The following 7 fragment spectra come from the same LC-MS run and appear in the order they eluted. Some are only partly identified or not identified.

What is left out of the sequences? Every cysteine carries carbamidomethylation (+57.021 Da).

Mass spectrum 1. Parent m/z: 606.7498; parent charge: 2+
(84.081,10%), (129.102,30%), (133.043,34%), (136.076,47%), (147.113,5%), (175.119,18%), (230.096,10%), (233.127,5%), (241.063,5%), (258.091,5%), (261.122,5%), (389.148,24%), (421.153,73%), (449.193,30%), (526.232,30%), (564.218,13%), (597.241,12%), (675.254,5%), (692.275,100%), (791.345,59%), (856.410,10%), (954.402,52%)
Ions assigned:
175.12	y1 +R
449.19	y3 +NC
564.22	y4 +D
692.28	y5 +Q
791.35	y6 +V
954.40	y7 +Y
526.23	y8(2+) +P
258.09	b2 +CP
421.15	b3 +Y
675.25	y5-NH3
133.04	a1
230.10	a2
597.24	prec-H2O(2+)
233.13	internal PY-CO
261.12	internal PY
136.08	Y immonium
First choice: CPYVQDNCR via the M+1 peak, confident
Modified residues: only the fixed ones; Chemical formula: C48H74N16O17S2; Observed mass: 1211.485 Da (M+1 peak)

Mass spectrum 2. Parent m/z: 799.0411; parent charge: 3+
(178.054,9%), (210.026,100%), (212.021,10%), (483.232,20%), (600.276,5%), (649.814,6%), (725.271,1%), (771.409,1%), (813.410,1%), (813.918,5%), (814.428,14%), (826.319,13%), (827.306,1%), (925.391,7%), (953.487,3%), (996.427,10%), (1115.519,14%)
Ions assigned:
725.27	y6
826.32	y7 +T
925.39	y8 +V
996.43	y9 +A
600.28	b10(2+)
649.81	b11(2+) +V
First choice: MKEGIHPNYEVVAVTCSCGNK via the M+2 peak, fairly confident
Modified residues: only the fixed ones; Chemical formula: C100H161N29O33S3; Observed mass: 2394.101 Da (M+2 peak)

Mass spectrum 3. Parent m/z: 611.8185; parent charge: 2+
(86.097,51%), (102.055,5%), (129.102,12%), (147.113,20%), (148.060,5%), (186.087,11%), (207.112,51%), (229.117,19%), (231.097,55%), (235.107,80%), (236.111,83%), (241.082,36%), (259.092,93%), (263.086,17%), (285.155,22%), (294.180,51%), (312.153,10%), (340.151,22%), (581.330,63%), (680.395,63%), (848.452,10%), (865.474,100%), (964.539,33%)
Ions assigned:
147.11	y1 +K
294.18	y2 +F
581.33	y5 +STV
680.40	y6 +V
865.47	y8 +GQ
964.54	y9 +V
259.09	b2 +EE
129.10	y1-H2O
848.45	y8-NH3
241.08	b2-H2O
340.15	b3-H2O
102.06	a1
231.10	a2
186.09	internal GQ
229.12	internal EV
285.16	internal VGQ
First choice: EEVGQVSTVFK, confident
Modified residues: none; Chemical formula: C54H87N13O19; Observed mass: 1221.622 Da

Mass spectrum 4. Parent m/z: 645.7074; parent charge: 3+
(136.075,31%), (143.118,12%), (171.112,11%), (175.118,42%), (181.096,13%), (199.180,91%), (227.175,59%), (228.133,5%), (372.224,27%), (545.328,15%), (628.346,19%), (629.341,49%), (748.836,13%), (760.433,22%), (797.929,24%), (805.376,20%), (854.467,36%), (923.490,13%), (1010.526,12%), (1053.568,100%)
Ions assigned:
175.12	y1 +R
1053.57	y9
797.93	y14(2+)
854.47	y15(2+) +I
227.18	b2 +LL
199.18	a2
143.12	internal VA-CO
171.11	internal VA
228.13	internal LN
First choice: LLIDVAQKPELLNQPSR via the M+1 peak, fairly confident
Modified residues: none; Chemical formula: C86H148N24O26; Observed mass: 1934.100 Da (M+1 peak)

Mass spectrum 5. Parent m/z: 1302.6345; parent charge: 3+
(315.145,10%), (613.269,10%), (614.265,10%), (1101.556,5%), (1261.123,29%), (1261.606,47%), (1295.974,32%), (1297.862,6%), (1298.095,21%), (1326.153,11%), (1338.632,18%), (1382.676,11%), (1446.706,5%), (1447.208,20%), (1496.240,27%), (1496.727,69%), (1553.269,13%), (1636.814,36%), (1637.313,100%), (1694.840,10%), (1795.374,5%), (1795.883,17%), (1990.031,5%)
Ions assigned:
1101.56	y10
1694.84	y15
1795.88	y16 +T
1261.61	y23(2+)
1496.73	y27(2+)
1553.27	y28(2+) +I
1637.31	y30(2+) +PA
1795.37	y33(2+) +TTN
315.15	b2 +QW
613.27	b5-H2O
1295.97	prec-H2O(3+)
First choice: QWTTNPAIVEIEPENVASETVEQ[+0.9840]HVYAVAGSDKYK via the M+2 peak, leaning; QWTTNPAIVEIEPEN[+0.9840]VASETVEQHVYAVAGSDKYK via the M+2 peak, doubtful
Observed mass: 3904.882 Da (M+2 peak)

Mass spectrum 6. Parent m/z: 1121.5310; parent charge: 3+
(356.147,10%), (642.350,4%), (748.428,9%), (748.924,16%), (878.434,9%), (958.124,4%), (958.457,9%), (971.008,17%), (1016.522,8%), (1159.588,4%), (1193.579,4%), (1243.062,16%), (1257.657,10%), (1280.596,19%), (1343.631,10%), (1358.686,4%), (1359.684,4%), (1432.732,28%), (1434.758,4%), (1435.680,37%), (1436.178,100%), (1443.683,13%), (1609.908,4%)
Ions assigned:
878.43	y9
1193.58	y12 +TDV
1280.60	y13 +S
1443.68	y14 +Y
1432.73	b14
First choice: LPDGSGFKVFLEAAPEEMYSTDVNVSAAAMSK via the M+1 peak, tentative
Observed mass: 3361.571 Da (M+1 peak)

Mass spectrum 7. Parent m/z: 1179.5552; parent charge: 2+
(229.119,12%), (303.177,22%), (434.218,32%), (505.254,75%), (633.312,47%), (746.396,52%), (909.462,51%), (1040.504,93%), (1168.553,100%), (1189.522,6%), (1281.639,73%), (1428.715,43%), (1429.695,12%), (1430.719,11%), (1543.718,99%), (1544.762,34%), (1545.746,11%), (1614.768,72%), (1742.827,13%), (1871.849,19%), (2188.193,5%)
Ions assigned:
303.18	y2 +QR
434.22	y3 +M
505.25	y4 +A
633.31	y5 +Q
746.40	y6 +L
909.46	y7 +Y
1040.50	y8 +M
1168.55	y9 +Q
1281.64	y10 +L
1428.72	y11 +F
1543.72	y12 +D
1614.77	y13 +A
1742.83	y14 +Q
1871.85	y15 +E
229.12	b2 +LD
1189.52	b10
First choice: LDEQEQADFLQMYLQAMQR via the M+1 peak, confident
Modified residues: none; Chemical formula: C101H157N27O34S2; Observed mass: 2357.096 Da (M+1 peak)

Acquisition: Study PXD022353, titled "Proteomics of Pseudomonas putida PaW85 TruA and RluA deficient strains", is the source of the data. This one is from Pseudomonas putida KT2440. Recorded for this sample: strain: PaW85 (KT2440 isogenic); material: whole cells; genotype: truA deletion; medium: M9 glucose + casamino acids; time: mid-log phase. The peptides come from proteins digested with trypsin. MS/MS acquired on LTQ Orbitrap XL.